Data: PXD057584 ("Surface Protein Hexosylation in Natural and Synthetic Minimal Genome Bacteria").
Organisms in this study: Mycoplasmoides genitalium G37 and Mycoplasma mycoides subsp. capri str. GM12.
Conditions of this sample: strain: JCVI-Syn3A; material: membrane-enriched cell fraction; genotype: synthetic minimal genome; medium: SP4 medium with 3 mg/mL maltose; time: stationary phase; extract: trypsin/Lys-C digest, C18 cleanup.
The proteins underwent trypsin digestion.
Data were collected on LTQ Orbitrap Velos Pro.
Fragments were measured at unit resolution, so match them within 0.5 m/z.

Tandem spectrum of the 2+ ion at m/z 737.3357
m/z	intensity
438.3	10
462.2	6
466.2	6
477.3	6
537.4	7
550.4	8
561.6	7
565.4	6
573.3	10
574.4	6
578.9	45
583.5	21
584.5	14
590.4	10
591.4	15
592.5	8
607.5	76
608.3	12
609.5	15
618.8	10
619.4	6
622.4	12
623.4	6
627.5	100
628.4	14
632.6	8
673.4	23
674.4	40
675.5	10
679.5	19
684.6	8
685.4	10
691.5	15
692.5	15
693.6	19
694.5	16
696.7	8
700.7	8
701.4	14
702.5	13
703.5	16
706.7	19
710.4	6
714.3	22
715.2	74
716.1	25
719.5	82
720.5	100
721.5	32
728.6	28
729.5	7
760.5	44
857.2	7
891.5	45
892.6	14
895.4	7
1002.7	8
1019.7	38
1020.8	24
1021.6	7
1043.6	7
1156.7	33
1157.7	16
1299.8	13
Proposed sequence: (cam)-YPHQMSGGQQQR
Estimated probability: 0.70
Other candidates: YPH(cam)QMSGGQQQR (prob. 0.05)
The peaks do not settle the modification site.
Neutral mass: 1472.657 Da
Fragment ions (top candidate): 673.4 [y6], 760.5 [y7], 891.5 [y8], 1019.7 [y9], 1156.7 [y10], 578.9 [y10²⁺], 627.5 [y11²⁺], 583.5 [b4], 714.3 [b5], 1043.6 [b9], 1299.8 [b11], 565.4 [b4-H2O], 728.6 [prec-H2O²⁺], 892.6 [y8 M+1], 1020.8 [y9 M+1], 1157.7 [y10 M+1]